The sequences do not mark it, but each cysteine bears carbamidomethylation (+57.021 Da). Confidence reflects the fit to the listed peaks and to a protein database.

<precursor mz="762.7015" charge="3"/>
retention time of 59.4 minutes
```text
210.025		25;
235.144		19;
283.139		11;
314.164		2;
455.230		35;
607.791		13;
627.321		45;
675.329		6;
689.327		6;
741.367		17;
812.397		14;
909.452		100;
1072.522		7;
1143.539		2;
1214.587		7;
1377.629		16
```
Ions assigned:
ion	m/z
y6	627.321
y6²⁺	314.164
y7	741.367
y8	812.397
y9	909.452
y9²⁺	455.230
y10	1072.522
b10	1143.539
b11	1214.587
b11²⁺	607.791
b12	1377.629
b12²⁺	689.327
a2	235.144
int(PAN)	283.139
Proposed peptide: YVDNHGKVTEAYPANPNGSPR
Estimated confidence: 0.75
Runners-up: FVDNHGKVTESYPANPNGSPR, probability 0.10
Precursor neutral mass: 2285.083 Da

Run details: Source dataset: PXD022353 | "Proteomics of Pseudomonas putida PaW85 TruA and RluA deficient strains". Sample: Pseudomonas putida KT2440. Conditions of this sample: strain: PaW85 (KT2440 isogenic); material: whole cells; genotype: truA deletion; medium: M9 glucose + casamino acids; time: mid-log phase. Enzyme: trypsin. Analysis was carried out on LTQ Orbitrap XL.